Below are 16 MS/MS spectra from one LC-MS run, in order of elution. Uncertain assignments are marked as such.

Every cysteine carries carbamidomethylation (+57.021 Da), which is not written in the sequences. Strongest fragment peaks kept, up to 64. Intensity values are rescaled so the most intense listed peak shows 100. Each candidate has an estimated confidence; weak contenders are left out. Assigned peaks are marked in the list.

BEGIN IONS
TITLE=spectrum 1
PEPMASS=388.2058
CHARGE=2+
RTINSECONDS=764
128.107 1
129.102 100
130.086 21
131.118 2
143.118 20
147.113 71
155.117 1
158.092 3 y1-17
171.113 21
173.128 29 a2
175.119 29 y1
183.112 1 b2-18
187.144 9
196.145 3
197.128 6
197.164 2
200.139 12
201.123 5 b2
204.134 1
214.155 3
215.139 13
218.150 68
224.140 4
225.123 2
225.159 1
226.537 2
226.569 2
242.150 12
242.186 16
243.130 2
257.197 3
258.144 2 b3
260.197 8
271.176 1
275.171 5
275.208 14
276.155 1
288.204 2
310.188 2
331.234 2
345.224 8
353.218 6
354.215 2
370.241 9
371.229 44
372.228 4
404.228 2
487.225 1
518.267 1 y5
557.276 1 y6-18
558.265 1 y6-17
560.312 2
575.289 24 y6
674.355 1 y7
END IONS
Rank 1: TVGGTNAR [0.70]

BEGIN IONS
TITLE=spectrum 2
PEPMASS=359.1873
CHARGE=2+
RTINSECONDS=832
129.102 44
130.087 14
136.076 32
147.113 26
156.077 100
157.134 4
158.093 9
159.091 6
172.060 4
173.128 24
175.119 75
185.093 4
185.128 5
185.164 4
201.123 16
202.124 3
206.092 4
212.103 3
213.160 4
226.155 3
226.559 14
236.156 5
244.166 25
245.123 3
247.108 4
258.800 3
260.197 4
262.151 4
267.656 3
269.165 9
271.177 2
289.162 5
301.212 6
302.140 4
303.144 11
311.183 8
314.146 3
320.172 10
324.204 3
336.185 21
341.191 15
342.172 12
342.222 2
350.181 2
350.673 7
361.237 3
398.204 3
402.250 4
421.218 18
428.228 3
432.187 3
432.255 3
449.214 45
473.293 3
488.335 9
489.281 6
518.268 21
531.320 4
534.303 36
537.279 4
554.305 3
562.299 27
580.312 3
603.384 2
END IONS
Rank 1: none found

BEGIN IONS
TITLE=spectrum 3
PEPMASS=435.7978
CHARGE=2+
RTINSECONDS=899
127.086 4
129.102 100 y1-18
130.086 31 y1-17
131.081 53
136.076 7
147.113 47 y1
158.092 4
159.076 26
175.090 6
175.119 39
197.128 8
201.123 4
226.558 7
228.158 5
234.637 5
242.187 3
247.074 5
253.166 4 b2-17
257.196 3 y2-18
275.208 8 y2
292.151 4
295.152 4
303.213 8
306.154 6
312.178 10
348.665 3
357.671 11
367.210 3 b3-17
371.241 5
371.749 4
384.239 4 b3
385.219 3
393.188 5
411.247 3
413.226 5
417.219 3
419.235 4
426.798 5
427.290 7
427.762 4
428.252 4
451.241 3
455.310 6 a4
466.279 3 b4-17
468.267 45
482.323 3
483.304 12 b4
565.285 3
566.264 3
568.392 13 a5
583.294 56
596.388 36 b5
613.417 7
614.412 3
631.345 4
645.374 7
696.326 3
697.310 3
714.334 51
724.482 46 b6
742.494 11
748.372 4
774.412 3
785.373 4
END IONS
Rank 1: IRNVLKK [0.40]

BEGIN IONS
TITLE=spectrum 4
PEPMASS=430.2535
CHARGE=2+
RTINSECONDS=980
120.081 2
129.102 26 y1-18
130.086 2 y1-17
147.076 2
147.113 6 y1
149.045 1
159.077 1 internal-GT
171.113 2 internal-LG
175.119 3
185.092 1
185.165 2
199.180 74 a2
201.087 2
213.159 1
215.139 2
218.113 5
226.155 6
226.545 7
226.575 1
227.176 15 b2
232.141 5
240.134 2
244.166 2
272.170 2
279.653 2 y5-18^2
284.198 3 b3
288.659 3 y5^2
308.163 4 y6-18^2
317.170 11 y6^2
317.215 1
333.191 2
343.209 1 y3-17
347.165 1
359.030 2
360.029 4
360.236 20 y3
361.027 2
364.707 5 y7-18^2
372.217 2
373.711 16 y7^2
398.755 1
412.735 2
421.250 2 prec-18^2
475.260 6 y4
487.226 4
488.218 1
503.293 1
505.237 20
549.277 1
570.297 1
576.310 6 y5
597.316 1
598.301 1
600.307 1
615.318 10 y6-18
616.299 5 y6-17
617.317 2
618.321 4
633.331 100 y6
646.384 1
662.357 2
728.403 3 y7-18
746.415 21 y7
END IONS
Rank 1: LLGTDGRK [0.95]

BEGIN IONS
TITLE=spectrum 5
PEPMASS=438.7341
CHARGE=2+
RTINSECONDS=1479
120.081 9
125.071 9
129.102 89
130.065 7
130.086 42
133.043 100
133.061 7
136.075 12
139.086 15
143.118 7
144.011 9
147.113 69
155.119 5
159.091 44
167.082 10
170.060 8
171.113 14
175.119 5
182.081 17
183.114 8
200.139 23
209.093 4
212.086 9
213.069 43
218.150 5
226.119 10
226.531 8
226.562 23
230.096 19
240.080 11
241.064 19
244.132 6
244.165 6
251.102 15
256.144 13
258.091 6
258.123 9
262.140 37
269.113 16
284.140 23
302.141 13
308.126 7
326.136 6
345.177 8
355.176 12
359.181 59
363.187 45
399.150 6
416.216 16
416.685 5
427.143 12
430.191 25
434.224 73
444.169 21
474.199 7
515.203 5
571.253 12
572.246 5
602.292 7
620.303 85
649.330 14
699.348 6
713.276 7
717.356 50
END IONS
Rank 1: no peptide assigned
Some peaks fit a peptide that may have been co-isolated: CPWATDK (2+), giving y1 (147.113), b2 (258.091), y2 (262.140), y3 (363.187), y4 (434.224), b3 (444.169), b4 (515.203), y5 (620.303), y6 (717.356)

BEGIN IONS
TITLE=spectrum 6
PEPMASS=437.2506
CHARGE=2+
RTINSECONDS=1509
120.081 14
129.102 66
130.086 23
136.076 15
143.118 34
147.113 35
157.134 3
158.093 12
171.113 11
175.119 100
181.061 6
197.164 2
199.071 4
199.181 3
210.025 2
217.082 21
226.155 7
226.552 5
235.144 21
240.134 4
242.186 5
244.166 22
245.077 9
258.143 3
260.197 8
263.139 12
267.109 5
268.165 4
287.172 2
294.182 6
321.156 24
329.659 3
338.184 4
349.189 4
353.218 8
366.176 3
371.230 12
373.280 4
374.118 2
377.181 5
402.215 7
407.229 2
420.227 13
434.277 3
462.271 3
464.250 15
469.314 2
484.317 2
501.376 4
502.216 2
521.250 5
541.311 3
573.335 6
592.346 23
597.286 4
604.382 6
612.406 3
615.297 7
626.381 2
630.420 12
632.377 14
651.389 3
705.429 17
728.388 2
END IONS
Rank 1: unknown

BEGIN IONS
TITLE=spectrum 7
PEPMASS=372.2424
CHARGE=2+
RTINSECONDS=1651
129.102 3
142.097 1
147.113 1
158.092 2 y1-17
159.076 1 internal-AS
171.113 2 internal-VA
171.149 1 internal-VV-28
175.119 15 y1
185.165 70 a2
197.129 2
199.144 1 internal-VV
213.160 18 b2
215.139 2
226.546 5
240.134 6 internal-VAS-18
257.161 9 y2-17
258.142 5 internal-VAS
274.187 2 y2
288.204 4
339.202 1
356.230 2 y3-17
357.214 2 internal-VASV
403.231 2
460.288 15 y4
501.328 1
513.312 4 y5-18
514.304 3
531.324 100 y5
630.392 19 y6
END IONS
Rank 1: LVASVVR [0.90]

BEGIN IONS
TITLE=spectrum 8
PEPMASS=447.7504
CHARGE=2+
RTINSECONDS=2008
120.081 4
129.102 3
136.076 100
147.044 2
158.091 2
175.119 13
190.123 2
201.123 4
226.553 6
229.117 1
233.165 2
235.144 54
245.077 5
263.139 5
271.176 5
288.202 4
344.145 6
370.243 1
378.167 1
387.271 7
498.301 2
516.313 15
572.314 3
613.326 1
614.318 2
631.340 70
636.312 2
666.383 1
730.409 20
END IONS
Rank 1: not identified
Some peaks fit a peptide that may have been co-isolated: YVDEVIR (2+), giving y1 (175.119), b2 (263.139), y2 (288.202), b3 (378.167), y3 (387.271), y4 (516.313), y5 (631.340), y6 (730.409)

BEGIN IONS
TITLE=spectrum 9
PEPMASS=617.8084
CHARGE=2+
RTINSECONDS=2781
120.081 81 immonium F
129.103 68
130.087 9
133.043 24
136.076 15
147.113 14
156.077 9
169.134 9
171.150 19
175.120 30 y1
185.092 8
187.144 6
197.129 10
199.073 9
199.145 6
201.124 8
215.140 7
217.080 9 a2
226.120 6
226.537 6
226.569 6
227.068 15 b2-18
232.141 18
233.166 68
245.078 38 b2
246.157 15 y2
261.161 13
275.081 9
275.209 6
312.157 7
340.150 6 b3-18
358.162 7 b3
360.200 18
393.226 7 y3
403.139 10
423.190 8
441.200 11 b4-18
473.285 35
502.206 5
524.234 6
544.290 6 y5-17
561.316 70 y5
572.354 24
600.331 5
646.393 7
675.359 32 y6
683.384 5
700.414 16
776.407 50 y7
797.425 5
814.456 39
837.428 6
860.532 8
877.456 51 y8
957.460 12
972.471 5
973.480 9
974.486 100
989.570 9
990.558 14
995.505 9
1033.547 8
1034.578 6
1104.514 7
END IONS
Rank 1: EDLTTNPAFAR [0.99]

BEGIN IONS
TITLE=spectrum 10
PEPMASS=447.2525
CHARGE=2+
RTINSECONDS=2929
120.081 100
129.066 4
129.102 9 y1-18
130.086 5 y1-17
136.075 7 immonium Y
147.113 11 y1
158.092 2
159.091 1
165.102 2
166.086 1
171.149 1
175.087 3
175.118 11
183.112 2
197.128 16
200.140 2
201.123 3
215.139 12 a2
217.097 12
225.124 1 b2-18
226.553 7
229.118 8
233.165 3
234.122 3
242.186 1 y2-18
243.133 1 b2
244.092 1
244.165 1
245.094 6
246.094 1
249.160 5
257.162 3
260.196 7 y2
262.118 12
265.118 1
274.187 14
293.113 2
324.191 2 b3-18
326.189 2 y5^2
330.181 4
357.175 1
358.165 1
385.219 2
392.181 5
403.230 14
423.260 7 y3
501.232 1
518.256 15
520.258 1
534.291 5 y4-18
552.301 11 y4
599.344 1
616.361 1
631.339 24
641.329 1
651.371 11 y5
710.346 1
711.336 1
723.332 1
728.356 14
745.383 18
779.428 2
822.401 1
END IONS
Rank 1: EIVEYLK [0.90]

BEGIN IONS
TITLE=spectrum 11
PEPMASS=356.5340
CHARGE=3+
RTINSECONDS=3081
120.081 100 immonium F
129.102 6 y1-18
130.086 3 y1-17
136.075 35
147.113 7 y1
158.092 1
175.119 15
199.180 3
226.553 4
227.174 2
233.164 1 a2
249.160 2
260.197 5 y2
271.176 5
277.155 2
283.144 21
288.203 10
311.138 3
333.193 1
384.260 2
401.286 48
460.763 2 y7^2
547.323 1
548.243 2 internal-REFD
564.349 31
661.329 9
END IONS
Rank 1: FLREFDLK [0.75]

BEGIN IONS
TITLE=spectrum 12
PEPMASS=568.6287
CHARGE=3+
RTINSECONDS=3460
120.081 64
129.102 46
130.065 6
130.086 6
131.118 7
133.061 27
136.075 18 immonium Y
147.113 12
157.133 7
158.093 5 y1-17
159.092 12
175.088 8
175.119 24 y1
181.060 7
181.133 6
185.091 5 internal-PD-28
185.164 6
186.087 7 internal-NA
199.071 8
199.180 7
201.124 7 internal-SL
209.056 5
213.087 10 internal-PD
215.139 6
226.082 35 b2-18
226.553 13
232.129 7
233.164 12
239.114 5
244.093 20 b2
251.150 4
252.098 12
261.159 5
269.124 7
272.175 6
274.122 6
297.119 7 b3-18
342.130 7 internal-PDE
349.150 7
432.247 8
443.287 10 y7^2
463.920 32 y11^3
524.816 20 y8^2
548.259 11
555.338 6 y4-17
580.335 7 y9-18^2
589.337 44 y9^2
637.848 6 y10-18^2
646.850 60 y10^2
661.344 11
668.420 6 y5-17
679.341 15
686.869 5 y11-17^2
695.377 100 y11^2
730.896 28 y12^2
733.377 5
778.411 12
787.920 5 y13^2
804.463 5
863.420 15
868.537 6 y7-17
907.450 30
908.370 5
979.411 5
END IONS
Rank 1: ENAPDEYSLILQRR [0.99]

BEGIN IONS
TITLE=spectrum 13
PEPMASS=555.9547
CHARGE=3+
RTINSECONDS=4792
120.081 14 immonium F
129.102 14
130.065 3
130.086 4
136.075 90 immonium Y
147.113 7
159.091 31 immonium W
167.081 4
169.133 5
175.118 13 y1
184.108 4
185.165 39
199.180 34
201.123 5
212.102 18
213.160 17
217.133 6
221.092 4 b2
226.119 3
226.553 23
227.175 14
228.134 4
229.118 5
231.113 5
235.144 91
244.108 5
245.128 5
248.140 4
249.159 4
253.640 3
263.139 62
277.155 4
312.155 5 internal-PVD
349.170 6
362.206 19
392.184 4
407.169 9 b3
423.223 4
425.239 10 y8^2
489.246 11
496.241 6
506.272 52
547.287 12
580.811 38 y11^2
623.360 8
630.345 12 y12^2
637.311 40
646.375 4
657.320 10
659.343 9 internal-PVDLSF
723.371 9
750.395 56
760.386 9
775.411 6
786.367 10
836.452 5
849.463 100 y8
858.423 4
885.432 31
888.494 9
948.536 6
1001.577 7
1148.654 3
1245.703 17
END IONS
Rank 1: YGWVPVDLSFGGGRR [0.65]
Likely also present: YVVLMPFSR (2+), giving b2 (263.139), b3 (362.206), y4 (506.272), y5 (637.311), y6 (750.395), y8 (948.536)

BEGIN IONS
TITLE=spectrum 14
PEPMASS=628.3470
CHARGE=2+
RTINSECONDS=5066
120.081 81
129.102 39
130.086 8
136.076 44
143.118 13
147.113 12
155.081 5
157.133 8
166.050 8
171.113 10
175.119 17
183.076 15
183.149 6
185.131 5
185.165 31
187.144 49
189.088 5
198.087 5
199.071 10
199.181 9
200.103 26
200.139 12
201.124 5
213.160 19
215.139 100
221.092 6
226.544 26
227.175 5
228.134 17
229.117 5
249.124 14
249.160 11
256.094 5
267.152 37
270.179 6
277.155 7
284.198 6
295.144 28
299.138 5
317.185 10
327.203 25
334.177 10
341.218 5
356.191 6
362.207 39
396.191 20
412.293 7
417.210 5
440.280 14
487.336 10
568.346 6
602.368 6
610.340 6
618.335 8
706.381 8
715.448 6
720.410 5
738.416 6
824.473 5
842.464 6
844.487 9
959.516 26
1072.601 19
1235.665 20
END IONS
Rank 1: none found
Some peaks fit a peptide that may have been co-isolated: AQYGIIYIDEIDKIAR (3+), giving y1 (175.119), b2 (200.103), y4 (487.336), y6 (715.448), y7 (844.487), y8 (959.516), y9 (1072.601), y10 (1235.665)

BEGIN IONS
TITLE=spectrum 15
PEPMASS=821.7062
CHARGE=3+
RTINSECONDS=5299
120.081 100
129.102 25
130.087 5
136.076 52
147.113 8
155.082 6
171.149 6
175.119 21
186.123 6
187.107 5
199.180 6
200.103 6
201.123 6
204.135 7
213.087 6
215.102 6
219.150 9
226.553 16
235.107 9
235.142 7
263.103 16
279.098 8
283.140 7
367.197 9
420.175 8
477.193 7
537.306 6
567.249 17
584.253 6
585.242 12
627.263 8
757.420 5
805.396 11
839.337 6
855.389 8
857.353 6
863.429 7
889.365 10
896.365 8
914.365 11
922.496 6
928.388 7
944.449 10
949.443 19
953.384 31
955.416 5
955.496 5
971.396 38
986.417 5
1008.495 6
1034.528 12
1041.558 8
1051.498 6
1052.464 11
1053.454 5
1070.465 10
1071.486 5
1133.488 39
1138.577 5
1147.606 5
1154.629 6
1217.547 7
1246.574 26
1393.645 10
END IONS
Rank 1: unknown

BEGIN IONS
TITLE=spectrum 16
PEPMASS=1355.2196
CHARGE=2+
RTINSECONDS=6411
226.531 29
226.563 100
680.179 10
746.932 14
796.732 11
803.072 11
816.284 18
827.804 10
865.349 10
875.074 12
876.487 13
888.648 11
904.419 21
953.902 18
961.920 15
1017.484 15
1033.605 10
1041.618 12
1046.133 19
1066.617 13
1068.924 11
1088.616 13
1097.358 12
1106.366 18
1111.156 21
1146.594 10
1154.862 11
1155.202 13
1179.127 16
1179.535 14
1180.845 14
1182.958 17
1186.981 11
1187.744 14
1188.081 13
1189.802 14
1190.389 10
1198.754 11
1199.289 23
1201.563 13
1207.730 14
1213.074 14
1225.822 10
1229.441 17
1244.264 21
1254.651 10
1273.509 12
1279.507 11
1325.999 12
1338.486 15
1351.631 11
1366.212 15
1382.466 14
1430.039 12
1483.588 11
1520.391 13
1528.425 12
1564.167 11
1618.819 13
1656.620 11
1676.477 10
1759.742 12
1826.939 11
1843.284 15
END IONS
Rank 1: unassigned

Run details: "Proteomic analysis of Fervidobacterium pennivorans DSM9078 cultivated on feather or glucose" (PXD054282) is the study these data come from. organism=Fervidobacterium pennivorans DSM 9078. The study asks which enzymes the thermophilic anaerobe Fervidobacterium pennivorans DSM 9078 uses to degrade chicken feather keratin. Cells were grown with feather or glucose as the sole carbon source, and both the cellular proteome and the exoproteome were analysed by label-free shotgun proteomics. Recorded for this sample: strain: DSM 9078; genome: CP003260. The proteins had been digested by trypsin. The mass spectrometer was Orbitrap Exploris 480.